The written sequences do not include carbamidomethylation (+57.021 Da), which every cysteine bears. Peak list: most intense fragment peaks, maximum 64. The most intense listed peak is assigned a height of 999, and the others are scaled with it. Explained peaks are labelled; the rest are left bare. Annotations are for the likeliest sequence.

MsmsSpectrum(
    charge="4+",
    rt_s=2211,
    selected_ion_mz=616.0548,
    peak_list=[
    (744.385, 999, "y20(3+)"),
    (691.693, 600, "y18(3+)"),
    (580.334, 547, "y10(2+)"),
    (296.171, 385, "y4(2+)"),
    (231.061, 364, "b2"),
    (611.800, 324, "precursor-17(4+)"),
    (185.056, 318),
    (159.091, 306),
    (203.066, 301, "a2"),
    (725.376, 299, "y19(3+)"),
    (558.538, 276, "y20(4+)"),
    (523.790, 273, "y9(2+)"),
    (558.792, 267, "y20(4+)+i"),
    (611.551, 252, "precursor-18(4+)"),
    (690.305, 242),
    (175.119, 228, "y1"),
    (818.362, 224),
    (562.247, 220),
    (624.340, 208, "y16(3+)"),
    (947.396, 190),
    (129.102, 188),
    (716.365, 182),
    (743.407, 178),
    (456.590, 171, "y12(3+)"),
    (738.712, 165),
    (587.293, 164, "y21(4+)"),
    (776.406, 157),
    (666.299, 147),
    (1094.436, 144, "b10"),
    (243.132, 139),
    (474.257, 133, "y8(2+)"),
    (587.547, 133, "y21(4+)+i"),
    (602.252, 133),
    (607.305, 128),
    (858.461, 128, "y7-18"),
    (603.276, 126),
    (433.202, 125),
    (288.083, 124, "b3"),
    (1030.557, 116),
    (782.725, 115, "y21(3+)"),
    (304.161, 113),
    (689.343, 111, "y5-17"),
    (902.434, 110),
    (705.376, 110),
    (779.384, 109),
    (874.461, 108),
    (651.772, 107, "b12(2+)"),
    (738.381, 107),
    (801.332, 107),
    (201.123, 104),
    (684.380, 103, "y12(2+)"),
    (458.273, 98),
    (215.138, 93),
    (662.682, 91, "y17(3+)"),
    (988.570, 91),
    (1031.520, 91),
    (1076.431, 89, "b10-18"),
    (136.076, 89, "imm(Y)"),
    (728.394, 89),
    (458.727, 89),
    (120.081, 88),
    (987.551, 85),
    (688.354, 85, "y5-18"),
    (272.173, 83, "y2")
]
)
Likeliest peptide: DDGTSDRPYSHALVAGIDRYPR
P(correct): 0.99
Modified residues: none
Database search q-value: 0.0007
Source protein: Large ribosomal subunit protein eL27 (RPL27, P61353)
Location: 30-51
Species: Homo sapiens
Measured neutral mass: 2460.190 Da
Cleavage: one end was not made by the enzyme

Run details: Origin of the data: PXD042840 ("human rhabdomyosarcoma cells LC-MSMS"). The analysed material came from Homo sapiens. The sample: strain: RD cell line; EV-A71 strain H; material: cells; medium: DMEM with 2% FBS; treatment: EV-A71 infection + vehicle (PBS); dose: MOI 0.01; time: 24 h. Cleavage enzyme: trypsin. Measured on Q Exactive HF (HCD).